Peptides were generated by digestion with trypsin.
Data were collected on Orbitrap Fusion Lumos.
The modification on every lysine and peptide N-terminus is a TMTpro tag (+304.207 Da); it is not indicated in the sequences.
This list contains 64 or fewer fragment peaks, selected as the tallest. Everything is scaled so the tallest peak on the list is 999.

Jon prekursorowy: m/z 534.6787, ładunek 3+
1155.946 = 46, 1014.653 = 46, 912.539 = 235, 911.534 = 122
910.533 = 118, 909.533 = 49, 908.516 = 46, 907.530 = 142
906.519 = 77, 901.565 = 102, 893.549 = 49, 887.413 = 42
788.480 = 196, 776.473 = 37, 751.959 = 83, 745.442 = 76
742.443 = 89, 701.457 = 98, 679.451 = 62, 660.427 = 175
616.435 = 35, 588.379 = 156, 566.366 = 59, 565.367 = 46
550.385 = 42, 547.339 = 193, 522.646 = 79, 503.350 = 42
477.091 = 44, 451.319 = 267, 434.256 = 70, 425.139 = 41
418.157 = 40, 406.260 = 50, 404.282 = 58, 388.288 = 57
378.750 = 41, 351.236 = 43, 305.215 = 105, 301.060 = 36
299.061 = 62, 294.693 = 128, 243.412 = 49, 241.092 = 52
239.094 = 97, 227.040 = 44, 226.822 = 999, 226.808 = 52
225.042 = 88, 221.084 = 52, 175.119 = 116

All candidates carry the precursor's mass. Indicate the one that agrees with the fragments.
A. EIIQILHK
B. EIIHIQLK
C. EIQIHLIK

A
Matched b and y ion counts: 11 for A, 4 for B and 4 for C.

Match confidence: secure
Explained peaks:
  294.69 y2^2
  305.22 tag ion
  351.24 y3^2
  406.26 a1
  434.26 b1
  451.32 y1
  547.34 b2
  588.38 y2
  660.43 b3
  701.46 y3
  788.48 b4
  901.57 b5
  1014.65 b6